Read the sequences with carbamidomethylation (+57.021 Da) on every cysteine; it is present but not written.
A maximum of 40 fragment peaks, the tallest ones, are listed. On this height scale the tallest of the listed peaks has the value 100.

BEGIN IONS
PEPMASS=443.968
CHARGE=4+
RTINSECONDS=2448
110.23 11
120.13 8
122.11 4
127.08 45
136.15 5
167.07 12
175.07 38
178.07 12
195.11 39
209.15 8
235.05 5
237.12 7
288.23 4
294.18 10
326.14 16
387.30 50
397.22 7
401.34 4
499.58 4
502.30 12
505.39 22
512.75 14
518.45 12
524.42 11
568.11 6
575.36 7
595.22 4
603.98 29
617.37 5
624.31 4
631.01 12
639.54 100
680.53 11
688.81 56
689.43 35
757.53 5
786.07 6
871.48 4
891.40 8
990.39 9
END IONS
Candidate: AMGHVAGNFDRDDVIR (0.99)
Molecular formula: C74H117N25O24S | Theoretical neutral mass: 1771.8424 Da | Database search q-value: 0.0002 | Neutral mass: 1771.843 Da | Order not shown by the fragments: F9-R11, I15-R16
Peak identities: 288.23 -> y2+; 387.30 -> y3+; 502.30 -> y4+; 617.37 -> y5+; 518.45 -> y8++; 575.36 -> y9++; 603.98 -> y10++; 639.54 -> y11++; 688.81 -> y12++; 757.53 -> y13++; 505.39 -> y13+++; 786.07 -> y14++; 524.42 -> y14+++; 568.11 -> y15+++; 397.22 -> b4+; 624.31 -> b7+; 871.48 -> y7-NH3+; 175.07 -> y1+ or a2+; 110.23 -> immonium H; 120.13 -> immonium F

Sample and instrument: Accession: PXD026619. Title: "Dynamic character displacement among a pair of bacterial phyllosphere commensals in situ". Organisms in this study: Rhizobium sp. Leaf68 and Sphingomonas sp. Leaf257. Cleavage enzyme: trypsin. MS instrument: Orbitrap Fusion | fragmentation: HCD. MS2 resolution: low (0.5 m/z tolerance).